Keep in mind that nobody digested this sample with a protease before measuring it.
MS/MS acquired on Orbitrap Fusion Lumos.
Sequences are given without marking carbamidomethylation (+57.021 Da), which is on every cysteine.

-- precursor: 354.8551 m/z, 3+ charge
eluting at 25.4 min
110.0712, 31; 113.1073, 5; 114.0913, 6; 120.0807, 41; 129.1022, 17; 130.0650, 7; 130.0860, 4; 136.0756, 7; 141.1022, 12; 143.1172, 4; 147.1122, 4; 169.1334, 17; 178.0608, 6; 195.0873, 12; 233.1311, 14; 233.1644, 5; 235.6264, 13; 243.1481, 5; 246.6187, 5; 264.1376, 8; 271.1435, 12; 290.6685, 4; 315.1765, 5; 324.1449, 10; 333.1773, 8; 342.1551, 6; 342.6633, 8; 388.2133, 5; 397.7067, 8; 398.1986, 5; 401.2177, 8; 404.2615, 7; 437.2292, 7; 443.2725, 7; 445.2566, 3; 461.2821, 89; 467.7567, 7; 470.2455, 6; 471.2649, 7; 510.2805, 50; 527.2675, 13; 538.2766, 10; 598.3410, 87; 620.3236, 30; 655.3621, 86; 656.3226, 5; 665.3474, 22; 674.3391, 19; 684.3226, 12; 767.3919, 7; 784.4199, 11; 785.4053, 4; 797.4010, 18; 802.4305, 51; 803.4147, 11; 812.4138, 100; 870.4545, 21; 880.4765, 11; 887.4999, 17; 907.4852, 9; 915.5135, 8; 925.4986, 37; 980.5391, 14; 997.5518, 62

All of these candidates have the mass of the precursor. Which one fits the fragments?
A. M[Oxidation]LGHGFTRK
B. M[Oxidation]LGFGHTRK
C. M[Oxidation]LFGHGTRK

Candidate C, M[Oxidation]LFGHGTRK. Totals of matched b and y ions: 4 for A, 5 for B and 7 for C.

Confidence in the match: 0.99
Peak identities: 110.0712 = immonium H, 120.0807 = immonium F, 129.1022 = y1-H2O, 130.0860 = y1-NH3, 147.1122 = y1, 233.1311 = a2, 290.6685 = y5-H2O(2+), 315.1765 = int. GTR, 342.1551 = int. FGH, 401.2177 = b4-CH4SO, 404.2615 = y3, 443.2725 = y4-H2O, 461.2821 = y4, 538.2766 = b5-CH4SO, 598.3410 = y5, 655.3621 = y6, 784.4199 = y7-H2O, 785.4053 = y7-NH3, 802.4305 = y7, 915.5135 = y8